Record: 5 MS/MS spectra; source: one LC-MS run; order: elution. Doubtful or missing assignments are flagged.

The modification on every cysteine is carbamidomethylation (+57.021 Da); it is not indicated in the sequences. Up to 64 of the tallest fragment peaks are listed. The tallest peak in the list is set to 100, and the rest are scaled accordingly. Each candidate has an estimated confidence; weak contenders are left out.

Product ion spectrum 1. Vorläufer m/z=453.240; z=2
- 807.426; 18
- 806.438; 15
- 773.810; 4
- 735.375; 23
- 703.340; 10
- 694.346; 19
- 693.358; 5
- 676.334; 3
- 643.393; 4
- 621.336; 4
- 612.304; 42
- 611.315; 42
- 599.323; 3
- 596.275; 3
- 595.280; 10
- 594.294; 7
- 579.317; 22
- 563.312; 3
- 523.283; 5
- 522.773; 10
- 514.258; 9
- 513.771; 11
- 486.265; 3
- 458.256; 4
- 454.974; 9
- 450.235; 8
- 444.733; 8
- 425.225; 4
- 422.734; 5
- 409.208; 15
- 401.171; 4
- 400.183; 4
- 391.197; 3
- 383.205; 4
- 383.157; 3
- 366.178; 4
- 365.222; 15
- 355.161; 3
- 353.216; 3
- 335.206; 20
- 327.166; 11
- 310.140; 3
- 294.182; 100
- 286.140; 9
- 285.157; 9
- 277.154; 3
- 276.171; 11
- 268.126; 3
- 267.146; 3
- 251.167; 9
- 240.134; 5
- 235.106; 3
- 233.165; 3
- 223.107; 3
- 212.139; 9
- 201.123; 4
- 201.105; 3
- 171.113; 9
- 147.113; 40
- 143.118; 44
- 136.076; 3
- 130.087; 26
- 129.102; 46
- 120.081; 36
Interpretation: [Acetyl]-GINGIDFK, very high, 99%
Intensity explained: 62%
Order taken from the database: G4-I5
Labelled peaks: F immonium (120.081), y1-18 (129.102), y1-17 (130.087), int(GI-28) (143.118), y1 (147.113), int(GI) (171.113), y2-18 (276.171), y2-17 (277.154), int(ING) (285.157), int(GID) (286.140), y2 (294.182), b3-17 (310.140), b3 (327.166), b4-18 (366.178), y3-18 (391.197), int(NGID) (400.183), y3 (409.208), precursor-17^2 (444.733), y5 (579.317), b6-18 (594.294), b6-17 (595.280), b6 (612.304), y6-17 (676.334), y6 (693.358), y7 (806.438)

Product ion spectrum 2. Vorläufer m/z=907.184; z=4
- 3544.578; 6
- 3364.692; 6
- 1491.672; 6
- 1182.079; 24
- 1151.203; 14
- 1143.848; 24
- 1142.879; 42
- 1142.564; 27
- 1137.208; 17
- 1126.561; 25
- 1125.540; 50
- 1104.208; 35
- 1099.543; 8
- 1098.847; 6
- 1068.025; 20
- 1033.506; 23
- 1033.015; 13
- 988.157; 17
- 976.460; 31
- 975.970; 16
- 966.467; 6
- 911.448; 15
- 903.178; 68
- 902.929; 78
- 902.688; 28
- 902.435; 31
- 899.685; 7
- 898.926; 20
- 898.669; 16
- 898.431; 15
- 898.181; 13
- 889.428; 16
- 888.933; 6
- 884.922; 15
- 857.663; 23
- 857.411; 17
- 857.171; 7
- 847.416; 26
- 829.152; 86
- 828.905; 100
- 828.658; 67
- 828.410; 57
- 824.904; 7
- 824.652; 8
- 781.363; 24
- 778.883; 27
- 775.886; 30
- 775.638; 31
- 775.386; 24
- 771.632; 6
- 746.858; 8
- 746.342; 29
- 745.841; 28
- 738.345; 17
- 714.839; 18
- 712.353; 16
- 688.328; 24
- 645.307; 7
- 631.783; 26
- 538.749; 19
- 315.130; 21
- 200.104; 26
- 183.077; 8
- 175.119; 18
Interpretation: AQDPDHRQQWIDAIEQHKTESGYGSESSLRR at M+1, high, 90%
Intensity explained: 58%
Order taken from the database: A1-Q2, P4-D5, H6-Q9, T19-L29
Labelled peaks: y1 (175.119), b2-17 (183.077), b2 (200.104), b3 (315.130), b9^2 (538.749), b10^2 (631.783), b11^2 (688.328), y19^3 (712.353), y13^2 (714.839), b12^2 (745.841), b12^2 isotope (746.342), y14^2 (778.883), b13^2 (781.363), y28^4 (828.410), y28^4 isotope (828.658), b14-18^2 (828.905), y15^2 (847.416), b15^2 (902.435), precursor-17^4 (902.688), y16-17^2 (902.929), y16^2 (911.448), b16^2 (966.467), y17^2 (975.970), y26^3 (1033.506), y19^2 (1068.025), b29^3 (1098.847), y28^3 (1104.208), y20^2 (1125.540), y29^3 (1142.564), y21^2 (1182.079)

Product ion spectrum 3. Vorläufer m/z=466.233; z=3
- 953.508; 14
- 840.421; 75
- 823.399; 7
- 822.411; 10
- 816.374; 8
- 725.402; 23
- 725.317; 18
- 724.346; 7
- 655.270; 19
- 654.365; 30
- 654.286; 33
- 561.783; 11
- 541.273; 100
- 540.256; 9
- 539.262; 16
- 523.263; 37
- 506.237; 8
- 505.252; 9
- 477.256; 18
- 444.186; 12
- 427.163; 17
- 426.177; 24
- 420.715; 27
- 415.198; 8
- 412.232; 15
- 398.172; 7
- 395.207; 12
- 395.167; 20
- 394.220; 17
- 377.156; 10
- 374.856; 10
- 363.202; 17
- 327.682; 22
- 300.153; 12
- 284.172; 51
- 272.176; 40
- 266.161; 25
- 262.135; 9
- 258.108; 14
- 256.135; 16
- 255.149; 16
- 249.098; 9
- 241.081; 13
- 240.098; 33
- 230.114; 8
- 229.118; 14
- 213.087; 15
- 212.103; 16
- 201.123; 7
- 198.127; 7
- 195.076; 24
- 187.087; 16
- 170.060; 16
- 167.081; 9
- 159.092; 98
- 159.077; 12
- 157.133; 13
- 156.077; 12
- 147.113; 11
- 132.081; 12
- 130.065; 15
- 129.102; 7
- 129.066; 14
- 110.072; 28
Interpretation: QQ[Deamidated]WIDAIEQHK, low, 50%; alternatively Q[Deamidated]QWIDAIEQHK, low, 50%
Labelled peaks (best match): H immonium (110.072), y1-18 (129.102), y1 (147.113), W immonium (159.092), int(ID-28) (201.123), int(ID) (229.118), a2 (230.114), b2-18 (240.098), b2-17 (241.081), b2 (258.108), y4-18^2 (262.135), y2-18 (266.161), y2 (284.172), y5^2 (327.682), y6^2 (363.202), int(EQH-18) (377.156), y3-18 (394.220), int(EQH) (395.167), y3-17 (395.207), y3 (412.232), int(WID) (415.198), y7^2 (420.715), b3-18 (426.177), b3-17 (427.163), b3 (444.186), y8^2 (477.256), y4-18 (523.263), b4-18 (539.262), y4 (541.273), y9-17^2 (561.783), b5-18 (654.286), y5 (654.365), b5-17 (655.270), b6-18 (725.317), y6 (725.402), y7-18 (822.411), y7-17 (823.399), y7 (840.421), y8 (953.508)

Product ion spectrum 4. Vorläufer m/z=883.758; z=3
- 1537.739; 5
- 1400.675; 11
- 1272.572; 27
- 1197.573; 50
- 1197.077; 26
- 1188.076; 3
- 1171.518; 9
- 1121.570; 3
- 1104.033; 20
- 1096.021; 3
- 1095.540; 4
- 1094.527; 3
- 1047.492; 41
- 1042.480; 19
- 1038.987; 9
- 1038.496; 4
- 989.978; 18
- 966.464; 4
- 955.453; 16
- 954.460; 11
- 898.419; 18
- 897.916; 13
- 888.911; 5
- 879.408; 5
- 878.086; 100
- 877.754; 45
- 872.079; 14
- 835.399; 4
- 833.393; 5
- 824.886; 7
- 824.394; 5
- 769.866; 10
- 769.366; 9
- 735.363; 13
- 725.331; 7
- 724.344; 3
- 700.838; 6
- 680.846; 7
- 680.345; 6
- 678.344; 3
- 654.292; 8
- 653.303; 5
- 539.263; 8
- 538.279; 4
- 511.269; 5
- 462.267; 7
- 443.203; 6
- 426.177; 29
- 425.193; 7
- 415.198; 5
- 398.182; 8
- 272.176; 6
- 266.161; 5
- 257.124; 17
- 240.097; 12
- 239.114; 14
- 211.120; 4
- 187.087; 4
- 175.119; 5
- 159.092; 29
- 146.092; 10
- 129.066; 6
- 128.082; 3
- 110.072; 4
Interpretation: QQWIDAIEQHKTESGYGSESSLR, very high, 99%
Intensity explained: 89%
Order taken from the database: S18-E19, S20-L22
Labelled peaks: H immonium (110.072), W immonium (159.092), y1 (175.119), b2-18 (239.114), b2-17 (240.097), b2 (257.124), int(HK) (266.161), int(WID) (415.198), b3-18 (425.193), b3-17 (426.177), b3 (443.203), y4 (462.267), b4-18 (538.279), b4-17 (539.263), b5-18 (653.303), b5-17 (654.292), y6 (678.344), b11-18^2 (680.345), b11-18^2 isotope (680.846), y13^2 (700.838), b6-18 (724.344), b6-17 (725.331), y7 (735.363), y14^2 (769.366), y14^2 isotope (769.866), y15-18^2 (824.394), y15-17^2 (824.886), y15^2 (833.393), precursor-18^3 (877.754), precursor-17^3 (878.086), y16-18^2 (888.911), y16^2 (897.916), y8 (898.419), y17^2 (954.460), y9 (955.453), b8-18 (966.464), y18^2 (989.978), y19-17^2 (1038.987), y10 (1042.480), y19^2 (1047.492), b9-18 (1094.527), y20^2 (1104.033), y11 (1171.518), y21-18^2 (1188.076), y21^2 (1197.077), y21^2 isotope (1197.573), y12 (1272.572), y13 (1400.675)

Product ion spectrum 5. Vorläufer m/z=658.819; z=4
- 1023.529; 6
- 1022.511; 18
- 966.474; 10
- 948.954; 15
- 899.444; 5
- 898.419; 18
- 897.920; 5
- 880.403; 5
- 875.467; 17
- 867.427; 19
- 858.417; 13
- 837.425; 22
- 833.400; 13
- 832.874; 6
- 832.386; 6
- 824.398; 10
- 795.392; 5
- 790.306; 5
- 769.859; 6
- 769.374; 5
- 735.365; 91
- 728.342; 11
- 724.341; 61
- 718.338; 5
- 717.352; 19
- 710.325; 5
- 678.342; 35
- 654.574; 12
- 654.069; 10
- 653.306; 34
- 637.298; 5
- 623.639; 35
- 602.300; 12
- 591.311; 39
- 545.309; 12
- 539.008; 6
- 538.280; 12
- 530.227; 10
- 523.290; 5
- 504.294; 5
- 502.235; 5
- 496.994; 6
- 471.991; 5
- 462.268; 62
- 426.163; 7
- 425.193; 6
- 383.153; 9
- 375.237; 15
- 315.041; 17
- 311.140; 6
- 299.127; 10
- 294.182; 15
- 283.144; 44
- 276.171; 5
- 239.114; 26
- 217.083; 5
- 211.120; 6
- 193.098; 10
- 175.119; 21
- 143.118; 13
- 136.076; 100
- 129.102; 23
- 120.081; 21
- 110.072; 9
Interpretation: [Gln->pyro-Glu]-QQWIDAIEQHKTESGYGSESSLR, high, 90%
Intensity explained: 48%
Order taken from the database: Q1-I7, H10-G15, S21-L22
Labelled peaks: H immonium (110.072), Y immonium (136.076), y1 (175.119), int(ES) (217.083), y3 (375.237), y4 (462.268), y5 (591.311), y6 (678.342), y7-18 (717.352), y7-17 (718.338), b19^3 (724.341), y7 (735.365), y14^2 (769.374), y15-18^2 (824.398), y15^2 (833.400), y16^2 (897.920), y8 (898.419)

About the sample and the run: Organism: Homo sapiens. Proteins were digested with trypsin. Tandem mass spectra were obtained by HCD.